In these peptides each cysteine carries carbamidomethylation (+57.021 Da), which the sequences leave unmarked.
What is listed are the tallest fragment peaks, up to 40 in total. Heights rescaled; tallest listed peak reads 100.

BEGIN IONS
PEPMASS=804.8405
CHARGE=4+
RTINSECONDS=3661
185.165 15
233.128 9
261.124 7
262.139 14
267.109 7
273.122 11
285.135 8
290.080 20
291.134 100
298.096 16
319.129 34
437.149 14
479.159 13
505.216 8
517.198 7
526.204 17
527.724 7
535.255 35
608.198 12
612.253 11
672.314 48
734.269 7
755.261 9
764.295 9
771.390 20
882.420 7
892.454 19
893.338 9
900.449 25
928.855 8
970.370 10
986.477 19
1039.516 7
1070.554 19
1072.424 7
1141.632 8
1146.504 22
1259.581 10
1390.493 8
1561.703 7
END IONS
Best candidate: (+26.02)-EYCEFMHGYFHEEATLCSQVHCLDK (90%)
Calculated monoisotopic mass: 3215.3245 Da | Explained intensity: 66% | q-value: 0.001 | Protein: Inactive rhomboid protein 2 (RHBDF2, Q6PJF5) | Location: 614-638 | Taxon: Homo sapiens | Precursor neutral mass: 3215.333 Da | Stretches of unproven order: E1-Y2, F5-H11, S18-V20, C22-L23, D24-K25
Peak assignments: 262.139 -> y2, 535.255 -> y4, 672.314 -> y5, 986.477 -> y8, 1146.504 -> y9, 1259.581 -> y10, 319.129 -> b2, 479.159 -> b3, 608.198 -> b4, 764.295 -> b11++, 893.338 -> b13++, 928.855 -> b14++, 882.420 -> y7-NH3, 970.370 -> b15-H2O++, 291.134 -> a2, 267.109 -> HE internal, 285.135 -> FH internal, 290.080 -> CE internal, 298.096 -> HC internal, 437.149 -> CEF internal, 505.216 -> HGYF internal

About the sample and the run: The sample originates from Homo sapiens. Conditions of this sample: material: cells (anti-HA immunoprecipitate); genotype: HA-iRhom2 wild type; treatment: KRAS G12V expression; medium: DMEM high glucose with 10% FBS; extract: anti-HA pull-down, on-bead tryptic digest. Enzymatic digestion was performed using trypsin. MS/MS on Q Exactive, fragmentation by HCD.